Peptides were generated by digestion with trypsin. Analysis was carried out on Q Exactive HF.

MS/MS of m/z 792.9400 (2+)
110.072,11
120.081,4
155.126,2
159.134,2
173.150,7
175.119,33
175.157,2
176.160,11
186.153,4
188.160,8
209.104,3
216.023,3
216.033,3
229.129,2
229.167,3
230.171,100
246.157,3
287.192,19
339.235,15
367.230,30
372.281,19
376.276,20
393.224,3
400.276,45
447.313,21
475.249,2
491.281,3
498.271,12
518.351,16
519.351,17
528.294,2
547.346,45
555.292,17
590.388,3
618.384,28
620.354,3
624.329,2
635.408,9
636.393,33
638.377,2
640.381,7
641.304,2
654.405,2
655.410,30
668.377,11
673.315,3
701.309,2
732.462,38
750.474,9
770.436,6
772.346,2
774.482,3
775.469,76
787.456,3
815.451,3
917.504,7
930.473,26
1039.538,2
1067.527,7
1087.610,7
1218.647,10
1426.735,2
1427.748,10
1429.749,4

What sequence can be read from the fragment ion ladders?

The 2+ precursor at m/z 792.9400 corresponds to a neutral mass of 1583.865 Da.

The y-ion series, read from the C-terminus, with a start of 19.018 (water plus a proton):
y1 376.276: +357.258 = K(+229.16)
y2 447.313: +71.037 = A
y3 518.351: +71.038 = A
y4 655.410: +137.059 = H
y5 770.436: +115.026 = D
y6 917.504: +147.068 = F
y8 1087.610: +170.106 = a gap that may be A + V, or G + L/I (this step gives no order)
y9 1218.647: +131.037 = M
Delta mass, final y ion to intact peptide (MH+): 366.23 = H with the terminal +229.16

b ladder as read from the N-terminus, with a proton (1.007) as the base:
b1 367.230: +366.223 = H with the terminal +229.16
b2 498.271: +131.041 = M
b3 555.292: +57.021 = G
b4 668.377: +113.085 = L/I
b5 815.451: +147.074 = F
b6 930.473: +115.022 = D
b7 1067.527: +137.054 = H
What is left from the last b ion to MH+ less water: 499.34 = an open gap

[+229.1629]-HMGLFDHAAK[+229.1629], calculated mass 1583.865 Da, is the peptide that was matched. Telling L from I takes more than these masses.

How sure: confident
Fragment matches:
mz,ion
376.276,y1
447.313,y2
518.351,y3
655.410,y4
770.436,y5
917.504,y6
1087.610,y8
1218.647,y9
367.230,b1
498.271,b2
555.292,b3
668.377,b4
815.451,b5
930.473,b6
1067.527,b7
638.377,y4-NH3
339.235,a1
640.381,a4
1039.538,a7
110.072,immonium H
120.081,immonium F
230.171,whole tag